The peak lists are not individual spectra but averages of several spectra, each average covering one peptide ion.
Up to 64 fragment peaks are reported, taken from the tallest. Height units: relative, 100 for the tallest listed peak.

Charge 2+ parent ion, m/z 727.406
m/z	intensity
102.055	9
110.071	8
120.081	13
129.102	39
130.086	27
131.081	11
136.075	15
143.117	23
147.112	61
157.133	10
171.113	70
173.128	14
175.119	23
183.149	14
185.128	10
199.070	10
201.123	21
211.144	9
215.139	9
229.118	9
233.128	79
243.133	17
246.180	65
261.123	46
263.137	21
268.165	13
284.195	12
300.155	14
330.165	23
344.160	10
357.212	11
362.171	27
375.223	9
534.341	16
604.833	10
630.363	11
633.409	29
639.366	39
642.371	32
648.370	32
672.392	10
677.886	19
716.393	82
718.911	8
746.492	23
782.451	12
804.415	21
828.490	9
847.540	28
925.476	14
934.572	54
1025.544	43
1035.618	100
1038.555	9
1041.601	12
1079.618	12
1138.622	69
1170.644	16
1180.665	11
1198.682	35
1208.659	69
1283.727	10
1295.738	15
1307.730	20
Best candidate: SAPYTSTIVFLVR
Estimated confidence: 99%
Close rivals: nothing close
Mods: none
Bonds covered: 9 of 12
Organism: Escherichia coli
Residues whose order the peaks leave open: S1-A2, F10-V12
Fragment ions:
102.055	9	none
110.071	8	none
120.081	13	immonium F
129.102	39	none
130.086	27	none
131.081	11	a2
136.075	15	immonium Y
143.117	23	none
147.112	61	none
157.133	10	none
171.113	70	none
173.128	14	none
175.119	23	y1
183.149	14	none
185.128	10	none
199.070	10	none
201.123	21	none
211.144	9	none
215.139	9	none
229.118	9	none
233.128	79	none
243.133	17	none
246.180	65	none
261.123	46	none
263.137	21	none
268.165	13	none
284.195	12	none
300.155	14	none
330.165	23	none
344.160	10	internal PYT-H2O
357.212	11	none
362.171	27	internal PYT
375.223	9	none
534.341	16	y4
604.833	10	none
630.363	11	none
633.409	29	y5
639.366	39	y11-H2O 2+
642.371	32	none
648.370	32	y11 2+
672.392	10	none
677.886	19	none
716.393	82	none
718.911	8	none
746.492	23	y6
782.451	12	none
804.415	21	none
828.490	9	none
847.540	28	y7
925.476	14	none
934.572	54	y8
1025.544	43	none
1035.618	100	y9
1038.555	9	none
1041.601	12	none
1079.618	12	none
1138.622	69	none
1170.644	16	none
1180.665	11	none
1198.682	35	y10
1208.659	69	none
1283.727	10	none
1295.738	15	y11
1307.730	20	none

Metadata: The biological source of the sample is Escherichia coli. Fragmentation method: HCD.